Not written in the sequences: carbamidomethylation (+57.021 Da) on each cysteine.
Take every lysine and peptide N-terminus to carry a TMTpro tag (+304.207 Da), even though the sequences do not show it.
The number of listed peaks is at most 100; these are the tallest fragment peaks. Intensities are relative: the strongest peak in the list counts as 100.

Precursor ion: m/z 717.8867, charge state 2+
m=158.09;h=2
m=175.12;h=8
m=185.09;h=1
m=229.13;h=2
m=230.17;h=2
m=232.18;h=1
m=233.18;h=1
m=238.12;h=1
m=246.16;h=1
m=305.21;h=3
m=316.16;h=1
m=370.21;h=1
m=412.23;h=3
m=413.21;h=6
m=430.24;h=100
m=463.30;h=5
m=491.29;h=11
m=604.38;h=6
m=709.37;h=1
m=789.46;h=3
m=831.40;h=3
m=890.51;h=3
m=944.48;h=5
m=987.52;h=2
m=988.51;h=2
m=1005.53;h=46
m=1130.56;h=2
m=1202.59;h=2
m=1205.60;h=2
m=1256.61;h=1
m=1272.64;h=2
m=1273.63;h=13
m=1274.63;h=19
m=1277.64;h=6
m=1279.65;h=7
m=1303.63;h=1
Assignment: WINATDPSAR
Probability: 99%
Next best: none in contention
Chemical formula: C57[13C]7H100N16[15N]2O19
Precursor mass error: +0.1 ppm
Explained intensity: 78%
Bond coverage: 7 of 9
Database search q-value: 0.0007
Organism: Mus musculus
Order not fixed by the main ion series: N3-A4, P7-S8
Fragment ions: y1-NH3 158.09; y1 175.12; internal-PS 185.09; y2-NH3 229.13; y2 246.16; intact tag 305.21; y3-NH3 316.16; y4-H2O 412.23; y4-NH3 413.21; y4 430.24; a1 463.30; b1 491.29; b2 604.38; prec-NH3++ 709.37; b4 789.46; y8 831.40; b5 890.51; y9 944.48; b6-H2O 987.52; b6-NH3 988.51; b6 1005.53

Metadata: This one is from Mus musculus. Sample conditions: extract: streptavidin-enriched biotinylated proteins; fraction: fraction 7. Protein digestion was performed with trypsin. Fragmentation used: HCD.